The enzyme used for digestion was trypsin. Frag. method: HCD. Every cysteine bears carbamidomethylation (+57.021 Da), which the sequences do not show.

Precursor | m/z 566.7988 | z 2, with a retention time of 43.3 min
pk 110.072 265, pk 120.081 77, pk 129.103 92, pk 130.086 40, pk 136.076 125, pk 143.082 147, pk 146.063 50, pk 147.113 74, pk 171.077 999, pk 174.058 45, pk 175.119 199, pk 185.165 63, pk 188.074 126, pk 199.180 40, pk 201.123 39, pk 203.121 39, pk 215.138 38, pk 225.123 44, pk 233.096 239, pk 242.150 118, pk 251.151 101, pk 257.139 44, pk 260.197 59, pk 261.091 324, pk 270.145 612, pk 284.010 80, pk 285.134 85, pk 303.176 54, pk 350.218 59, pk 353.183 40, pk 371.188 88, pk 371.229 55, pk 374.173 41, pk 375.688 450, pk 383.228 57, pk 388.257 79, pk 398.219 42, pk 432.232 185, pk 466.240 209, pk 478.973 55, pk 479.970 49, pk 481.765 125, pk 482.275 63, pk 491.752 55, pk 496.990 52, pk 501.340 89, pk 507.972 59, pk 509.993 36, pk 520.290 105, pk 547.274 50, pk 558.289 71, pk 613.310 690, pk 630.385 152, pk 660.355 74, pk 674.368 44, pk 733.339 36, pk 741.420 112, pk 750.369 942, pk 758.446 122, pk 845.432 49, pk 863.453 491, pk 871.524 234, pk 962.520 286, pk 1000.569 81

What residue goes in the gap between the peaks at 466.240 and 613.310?
The gap equals 147.070 and corresponds to phenylalanine (F), which has a residue mass of 147.068.

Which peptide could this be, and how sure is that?
[+42.0106]-QVLHFYQR (confident, 99%)

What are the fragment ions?
110.072 [imm(H)], 120.081 [imm(F)], 136.076 [imm(Y)], 143.082 [a(1)], 171.077 [b(1)], 175.119 [y(1)], 242.150 [a(2)], 251.151 [int(LH)], 257.139 [int(HF-CO)], 270.145 [b(2)], 285.134 [int(HF)], 303.176 [y(2)], 350.218 [int(VLH)], 375.688 [y(5)++], 383.228 [b(3)], 398.219 [int(LHF)], 432.232 [y(6)++], 466.240 [y(3)], 481.765 [y(7)++], 520.290 [b(4)], 558.289 [p-NH3++], 613.310 [y(4)], 733.339 [y(5)-NH3], 750.369 [y(5)], 863.453 [y(6)], 962.520 [y(7)]

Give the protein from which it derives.
Fanconi anemia group M protein (FANCM, Q8IYD8), residues 617 to 624.

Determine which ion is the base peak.
The ion b(1) accounts for m/z 171.077: the first residue (Q), charge 1+.

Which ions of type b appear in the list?
b1, b2, b3 and b4.